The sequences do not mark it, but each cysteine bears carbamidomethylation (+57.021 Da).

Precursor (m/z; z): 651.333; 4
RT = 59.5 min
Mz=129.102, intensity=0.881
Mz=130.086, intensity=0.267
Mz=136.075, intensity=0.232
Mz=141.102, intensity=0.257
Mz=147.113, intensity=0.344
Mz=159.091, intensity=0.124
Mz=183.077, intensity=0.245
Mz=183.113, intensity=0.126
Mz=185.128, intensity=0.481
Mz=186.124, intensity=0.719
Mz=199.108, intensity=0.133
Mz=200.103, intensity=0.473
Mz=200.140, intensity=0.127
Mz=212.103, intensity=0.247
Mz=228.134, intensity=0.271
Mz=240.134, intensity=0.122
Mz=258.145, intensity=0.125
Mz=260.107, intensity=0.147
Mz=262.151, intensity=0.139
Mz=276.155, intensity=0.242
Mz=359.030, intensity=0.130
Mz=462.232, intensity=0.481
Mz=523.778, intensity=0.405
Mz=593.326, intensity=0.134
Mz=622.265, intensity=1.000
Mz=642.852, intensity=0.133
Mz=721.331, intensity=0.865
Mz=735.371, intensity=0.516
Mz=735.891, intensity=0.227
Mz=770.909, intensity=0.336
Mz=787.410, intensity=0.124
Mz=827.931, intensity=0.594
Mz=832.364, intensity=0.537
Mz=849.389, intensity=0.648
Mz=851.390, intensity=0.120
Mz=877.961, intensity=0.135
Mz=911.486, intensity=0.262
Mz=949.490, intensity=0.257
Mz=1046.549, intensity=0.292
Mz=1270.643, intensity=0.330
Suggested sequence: AQGKPYDKPNIVTGANVQVCWEK, probable
Modifications: only the fixed ones
Calculated monoisotopic mass: 2601.3010 Da
Matched intensity: 67%
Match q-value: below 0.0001
Organism: Solanum lycopersicum
Neutral mass: 2601.303 Da
Matched peaks:
622.265 → y4
129.102 → y1-H2O
721.331 → y5
186.124 → internal-GK
849.389 → y6
827.931 → b16(2+)
832.364 → y6-NH3
462.232 → y3
200.103 → b2
147.113 → y1
770.909 → b15(2+)
228.134 → internal-NI
130.086 → y1-NH3
212.103 → internal-PN
183.077 → b2-NH3
276.155 → y2
136.075 → imm(Y)
260.107 → internal-VC
200.140 → internal-NI-CO
258.145 → y2-H2O
159.091 → imm(W)

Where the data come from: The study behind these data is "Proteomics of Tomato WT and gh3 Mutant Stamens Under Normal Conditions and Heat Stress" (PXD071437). Organism of origin: Solanum lycopersicum. The sample: strain: Micro-Tom; material: stamens from 10 mm floral buds. Protease used: trypsin. Acquired on Q Exactive.